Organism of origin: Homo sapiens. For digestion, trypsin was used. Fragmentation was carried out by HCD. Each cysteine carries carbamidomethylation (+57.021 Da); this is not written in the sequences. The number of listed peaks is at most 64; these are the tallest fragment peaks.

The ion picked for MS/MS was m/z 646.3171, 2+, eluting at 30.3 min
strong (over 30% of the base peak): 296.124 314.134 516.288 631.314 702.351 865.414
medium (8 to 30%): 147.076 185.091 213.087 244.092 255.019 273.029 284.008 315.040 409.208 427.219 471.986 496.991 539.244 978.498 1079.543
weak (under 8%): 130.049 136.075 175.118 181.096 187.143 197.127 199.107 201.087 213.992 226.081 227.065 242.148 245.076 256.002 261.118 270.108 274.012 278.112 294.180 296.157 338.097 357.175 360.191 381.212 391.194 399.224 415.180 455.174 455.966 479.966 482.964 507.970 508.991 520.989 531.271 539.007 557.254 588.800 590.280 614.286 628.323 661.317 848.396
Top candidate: DPTLYAN[Deamidated]NVQR
Certainty: 95%
Not ruled out: none found
Elemental formula: C55H86N16O20 | Calculated monoisotopic mass: 1290.6204 Da | Precursor mass error: -0.6 ppm | Intensity explained: 67% | Bonds covered: 8 of 10 | Source protein: Lysophospholipid acyltransferase LPCAT4 (LPCAT4, Q643R3)
Fragment ions:
  136.08 immonium Y
  175.12 y1
  181.10 internal PT-H2O
  185.09 a2
  199.11 internal PT
  213.09 b2
  296.12 b3-H2O
  314.13 b3
  399.22 a4
  409.21 b4-H2O
  427.22 b4
  516.29 y4
  531.27 y9-H2O^2
  588.80 y10^2
  590.28 b5
  614.29 y5-NH3
  631.31 y5
  661.32 b6
  702.35 y6
  848.40 y7-NH3
  865.41 y7
  978.50 y8
  1079.54 y9